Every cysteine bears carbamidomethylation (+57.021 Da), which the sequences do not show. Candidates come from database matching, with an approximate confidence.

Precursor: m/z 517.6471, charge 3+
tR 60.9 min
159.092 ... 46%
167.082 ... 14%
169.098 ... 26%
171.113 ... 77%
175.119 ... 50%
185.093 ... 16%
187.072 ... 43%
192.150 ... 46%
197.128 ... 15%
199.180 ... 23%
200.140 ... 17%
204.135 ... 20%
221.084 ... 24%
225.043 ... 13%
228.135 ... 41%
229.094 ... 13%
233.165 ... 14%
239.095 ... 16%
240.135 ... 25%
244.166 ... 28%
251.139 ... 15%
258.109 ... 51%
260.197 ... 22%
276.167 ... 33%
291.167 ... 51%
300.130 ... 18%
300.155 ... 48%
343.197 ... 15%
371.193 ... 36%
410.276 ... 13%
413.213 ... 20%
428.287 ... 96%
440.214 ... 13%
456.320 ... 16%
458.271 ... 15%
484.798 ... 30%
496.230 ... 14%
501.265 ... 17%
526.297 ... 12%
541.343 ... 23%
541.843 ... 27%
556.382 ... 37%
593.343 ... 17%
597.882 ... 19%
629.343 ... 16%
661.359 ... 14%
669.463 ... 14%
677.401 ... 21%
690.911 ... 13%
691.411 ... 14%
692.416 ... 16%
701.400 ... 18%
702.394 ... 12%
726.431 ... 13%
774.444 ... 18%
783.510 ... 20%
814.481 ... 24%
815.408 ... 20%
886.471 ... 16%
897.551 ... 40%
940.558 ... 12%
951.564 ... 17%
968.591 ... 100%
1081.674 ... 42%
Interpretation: VAGEIIANNIKPALK - confident
Monoisotopic mass: 1549.9192 Da
Precursor error: +0.2 ppm
Intensity explained: 50%
Bonds covered: 12 of 14
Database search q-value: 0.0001
Protein match: Letm1 RBD domain-containing protein (CHLRE_12g538700v5, A8IVB2)
Taxon: Chlamydomonas reinhardtii
Neutral mass: 1549.919 Da
Order taken from the database: P12-A13, L14-K15
Peak annotations:
m/z 260.20: y2
m/z 428.29: y4
m/z 556.38: y5
m/z 669.46: y6
m/z 783.51: y7
m/z 897.55: y8
m/z 968.59: y9
m/z 484.80: y9++
m/z 1081.67: y10
m/z 541.34: y10++
m/z 597.88: y11++
m/z 690.91: y13++
m/z 726.43: y14++
m/z 171.11: b2
m/z 228.14: b3
m/z 410.28: y4-H2O
m/z 951.56: y9-NH3
m/z 200.14: a3
m/z 258.11: AGE internal
m/z 300.13: ANN internal
m/z 300.16: GEI internal
m/z 371.19: AGEI internal
m/z 413.21: IANN internal
m/z 541.84: y10++ iso1
m/z 691.41: y13++ iso1

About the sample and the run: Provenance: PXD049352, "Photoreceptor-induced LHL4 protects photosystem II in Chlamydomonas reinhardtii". Source organism: Chlamydomonas reinhardtii. The sample was digested using trypsin. Analysis was carried out on Orbitrap Exploris 480.